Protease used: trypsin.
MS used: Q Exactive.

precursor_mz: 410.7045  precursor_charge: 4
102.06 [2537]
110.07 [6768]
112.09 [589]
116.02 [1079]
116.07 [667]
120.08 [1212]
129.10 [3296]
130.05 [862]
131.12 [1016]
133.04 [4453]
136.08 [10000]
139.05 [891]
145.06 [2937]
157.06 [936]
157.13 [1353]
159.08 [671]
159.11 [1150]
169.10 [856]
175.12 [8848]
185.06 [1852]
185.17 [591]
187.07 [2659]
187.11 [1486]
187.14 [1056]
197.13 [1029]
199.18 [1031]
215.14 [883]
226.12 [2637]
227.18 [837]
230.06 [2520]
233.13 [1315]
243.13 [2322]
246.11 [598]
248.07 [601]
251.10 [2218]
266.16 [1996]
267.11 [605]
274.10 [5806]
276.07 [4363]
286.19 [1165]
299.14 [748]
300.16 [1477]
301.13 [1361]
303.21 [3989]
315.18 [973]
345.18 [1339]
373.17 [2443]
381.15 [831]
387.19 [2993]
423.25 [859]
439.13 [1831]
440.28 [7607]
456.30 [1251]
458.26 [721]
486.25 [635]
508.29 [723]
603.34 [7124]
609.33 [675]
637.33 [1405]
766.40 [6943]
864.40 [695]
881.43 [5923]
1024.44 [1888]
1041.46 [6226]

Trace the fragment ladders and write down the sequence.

For the precursor at m/z 410.7045 in charge state 4+, the neutral mass is 1638.789 Da.

y ions read from the C-terminal end; the starting point is water plus a proton (19.018):
y1 175.12: +156.10 = R
y2 303.21: +128.09 = K
y3 440.28: +137.07 = H
y4 603.34: +163.06 = Y
y5 766.40: +163.06 = Y
y6 881.43: +115.03 = D
y7 1041.46: +160.03 = C(+57.02)
Interval from the last y ion to the full peptide (MH+): 598.34 = a gap, not read here

Here is the b series, read from the N-terminus and starting from a proton (1.007):
b2 187.11: +186.10 = possibly S + V (order not shown)
b? 373.17: +186.06 = possibly W, or A + D, or E + G (order not shown)
b? 486.25: +113.08 = L/I

Between the cleavages of b 486.25 and y 1041.46, by the precursor mass: 113.09 = L/I

Result: <186.10><186.06>LLC[Carbamidomethyl]DYYHKR, incomplete where a mass is shown. Read L as L or I.

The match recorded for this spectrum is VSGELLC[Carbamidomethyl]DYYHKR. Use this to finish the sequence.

186.10: VS, 186.100 by calculation
186.06: GE, 186.064 by calculation
The whole peptide comes to 1638.782 Da, against 1638.789 measured.

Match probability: 0.99
Explained peaks: 136.08 -> imm. Y; 175.12 -> y1; 440.28 -> y3; 603.34 -> y4; 766.40 -> y5; 110.07 -> imm. H; 1041.46 -> y7; 881.43 -> y6; 274.10 -> internal SGE; 133.04 -> imm. C(cam); 276.07 -> internal C[Carbamidomethyl]D; 303.21 -> y2; 387.19 -> internal SGEL; 145.06 -> internal SG; 187.07 -> internal GE; 226.12 -> b3-H2O; 102.06 -> imm. E; 373.17 -> b4; 243.13 -> internal EL; 266.16 -> internal HK; 1024.44 -> y7-NH3; 439.13 -> internal C[Carbamidomethyl]DY; 187.11 -> b2; 300.16 -> internal GEL; 301.13 -> internal YH; 345.18 -> a4; 286.19 -> y2-NH3; 159.11 -> a2; 199.18 -> internal LL-CO; 215.14 -> internal EL-CO; 423.25 -> y3-NH3; 169.10 -> b2-H2O; 227.18 -> internal LL; 458.26 -> a5; 864.40 -> y6-NH3; 159.08 -> internal GE-CO; 486.25 -> b5; 248.07 -> internal C[Carbamidomethyl]D-CO; 112.09 -> imm. R-NH3